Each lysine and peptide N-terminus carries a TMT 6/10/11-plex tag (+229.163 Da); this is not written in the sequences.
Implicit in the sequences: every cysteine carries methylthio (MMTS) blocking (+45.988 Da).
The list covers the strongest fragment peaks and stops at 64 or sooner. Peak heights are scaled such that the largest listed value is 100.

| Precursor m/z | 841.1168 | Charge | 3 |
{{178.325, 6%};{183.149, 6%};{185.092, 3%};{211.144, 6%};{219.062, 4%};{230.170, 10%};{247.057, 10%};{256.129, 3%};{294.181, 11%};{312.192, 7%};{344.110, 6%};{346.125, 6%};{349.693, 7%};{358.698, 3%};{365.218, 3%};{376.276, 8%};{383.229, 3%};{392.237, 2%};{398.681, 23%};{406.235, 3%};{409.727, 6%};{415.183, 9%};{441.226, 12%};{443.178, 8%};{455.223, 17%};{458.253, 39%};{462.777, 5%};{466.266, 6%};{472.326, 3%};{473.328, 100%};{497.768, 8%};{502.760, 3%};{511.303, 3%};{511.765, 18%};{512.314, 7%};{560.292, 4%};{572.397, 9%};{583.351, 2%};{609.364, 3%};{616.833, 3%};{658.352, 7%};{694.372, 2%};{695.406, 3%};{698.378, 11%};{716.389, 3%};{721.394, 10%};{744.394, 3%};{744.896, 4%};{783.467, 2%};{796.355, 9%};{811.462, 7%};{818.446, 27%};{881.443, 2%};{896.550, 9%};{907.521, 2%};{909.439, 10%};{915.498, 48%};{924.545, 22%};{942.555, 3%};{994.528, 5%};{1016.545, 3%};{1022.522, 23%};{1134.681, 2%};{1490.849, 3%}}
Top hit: RGS[Phospho]ADIIPLTATTPPCVPK (confidence 99%)
Modifications: phosphorylation on S3 | Calculated mass: 2520.3251 Da | Error: +1.4 ppm | Cleavages seen: 12 of 18 | Precursor neutral mass: 2520.329 Da | Residues whose order the peaks leave open: R1-D5, T10-T12
Assigned peaks: 473.33 (y2), 915.50 (y6), 458.25 (y6 2+), 818.45 (y5), 398.68 (b5 2+), 1022.52 (b7), 924.55 (b7-H3PO4), 511.77 (b7 2+), 455.22 (b6 2+), 698.38 (b5-H3PO4), 294.18 (PLT-H2O internal), 230.17 (whole tag), 247.06 (PC internal), 721.39 (y4), 909.44 (b6), 796.36 (b5), 572.40 (y3), 376.28 (y1), 443.18 (PPCV internal), 658.35 (b10-H2O 2+), 811.46 (b6-H3PO4), 349.69 (b5-H3PO4 2+), 512.31 (b3-H3PO4), 312.19 (PLT internal), 344.11 (PPC internal), 409.73 (y5 2+), 183.15 (IP-CO internal), 211.14 (IP internal), 346.13 (PCV internal), 462.78 (b7-H3PO4 2+), 994.53 (a7), 744.90 (b12-H2O 2+ 13C), 560.29 (b8 2+), 219.06 (PC-CO internal), 1016.55 (y7), 383.23 (PLTA internal), 744.39 (b12-H2O 2+), 511.30 (b8-H3PO4 2+), 406.24 (b6-H3PO4 2+), 616.83 (b9 2+), 502.76 (b7-H2O 2+), 881.44 (a6), 1134.68 (b9-H3PO4), 583.35 (b4-H3PO4)

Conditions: Sample source (organism): Mus musculus. Sample conditions: strain: C57BL/6J; material: quadriceps muscle; extract: TiO2 phosphopeptide enrichment (acetyl-lysine flow-through); sex: male; mixed groups: young, aged, aged + Corylin, pooled reference. The peptides result from digestion with trypsin. MS used: Orbitrap Fusion Lumos.